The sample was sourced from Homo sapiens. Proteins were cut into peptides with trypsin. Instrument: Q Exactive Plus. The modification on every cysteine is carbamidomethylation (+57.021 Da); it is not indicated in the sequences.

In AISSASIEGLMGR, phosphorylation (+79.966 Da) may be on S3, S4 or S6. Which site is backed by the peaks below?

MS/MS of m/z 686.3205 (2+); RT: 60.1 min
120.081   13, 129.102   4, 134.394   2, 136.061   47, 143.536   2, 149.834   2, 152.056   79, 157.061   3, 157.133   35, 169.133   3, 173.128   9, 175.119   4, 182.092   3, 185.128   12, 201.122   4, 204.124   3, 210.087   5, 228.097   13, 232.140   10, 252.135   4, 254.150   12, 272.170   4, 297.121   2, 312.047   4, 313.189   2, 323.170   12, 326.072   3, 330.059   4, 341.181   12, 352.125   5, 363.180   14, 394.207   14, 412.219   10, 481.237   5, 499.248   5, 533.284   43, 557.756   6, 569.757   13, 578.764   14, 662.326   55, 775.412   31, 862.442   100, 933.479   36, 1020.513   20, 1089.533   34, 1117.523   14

S3 fits b3 at 352.125 and y10 at 1020.513; the alternative, S4, fails to. There is a fit between y8 at 862.442, y9 at 933.479 and y10 at 1020.513 and S3, and none between y8 at 862.442, y9 at 933.479 and y10 at 1020.513 and S6. The site is S3: AIS[Phospho]SASIEGLMGR.

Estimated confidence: 99%
Peaks accounted for: 157.133 [a2] | 173.128 [internal-SI-CO] | 175.119 [y1] | 185.128 [b2] | 201.122 [internal-SI] | 232.140 [y2] | 254.150 [b3-H3PO4] | 326.072 [internal-S[Phospho]SA] | 341.181 [b4-H3PO4] | 352.125 [b3] | 363.180 [y3] | 412.219 [b5-H3PO4] | 499.248 [b6-H3PO4] | 533.284 [y5] | 662.326 [y6] | 775.412 [y7] | 862.442 [y8] | 933.479 [y9] | 1020.513 [y10] | 1089.533 [y11-H3PO4]